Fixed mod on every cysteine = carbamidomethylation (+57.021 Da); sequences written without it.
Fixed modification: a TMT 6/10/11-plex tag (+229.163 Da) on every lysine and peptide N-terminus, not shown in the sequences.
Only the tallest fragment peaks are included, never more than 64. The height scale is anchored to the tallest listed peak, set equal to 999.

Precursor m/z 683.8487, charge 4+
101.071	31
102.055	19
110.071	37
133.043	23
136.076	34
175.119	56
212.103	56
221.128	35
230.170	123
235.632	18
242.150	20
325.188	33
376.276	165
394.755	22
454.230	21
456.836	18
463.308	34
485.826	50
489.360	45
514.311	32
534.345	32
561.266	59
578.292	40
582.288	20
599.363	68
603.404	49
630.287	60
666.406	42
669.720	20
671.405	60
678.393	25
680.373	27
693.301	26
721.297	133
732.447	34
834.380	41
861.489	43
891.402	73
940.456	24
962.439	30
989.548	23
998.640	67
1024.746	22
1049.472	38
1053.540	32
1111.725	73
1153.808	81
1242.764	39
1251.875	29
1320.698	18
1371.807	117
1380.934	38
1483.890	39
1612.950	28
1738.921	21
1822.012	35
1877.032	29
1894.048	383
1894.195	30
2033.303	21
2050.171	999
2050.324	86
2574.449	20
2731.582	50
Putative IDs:
- NCGCLGASPNLEQLQEENLK, 99%
Mods: only the fixed ones
Precursor error: -0.7 ppm
Intensity explained: 24%
Backbone bonds with an ion: 13 of 19
Stretches of unproven order: N1-G3, P9-L11, E12-L14
Peaks accounted for: immonium Q at 101.071, immonium E at 102.055, immonium C(cam) at 133.043, whole tag at 230.170, y1 at 376.276, y2 at 489.360, b3 at 561.266, y3 at 603.404, y9++ at 680.373, a4 at 693.301, b4 at 721.297, y4 at 732.447, b5 at 834.380, y5 at 861.489, b6 at 891.402, b7 at 962.439, y6 at 989.548, b8 at 1049.472

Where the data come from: Taxon: Homo sapiens. Conditions of this sample: material: esophageal biopsy; multiplexed: Barrett's esophagus, paired adjacent normal and non-Barrett's control biopsies. The sample was digested using trypsin. Analysis was carried out on Q Exactive HF-X. These are deconvoluted peaks, so an ion of higher charge, the precursor included, can appear at its 1+ m/z.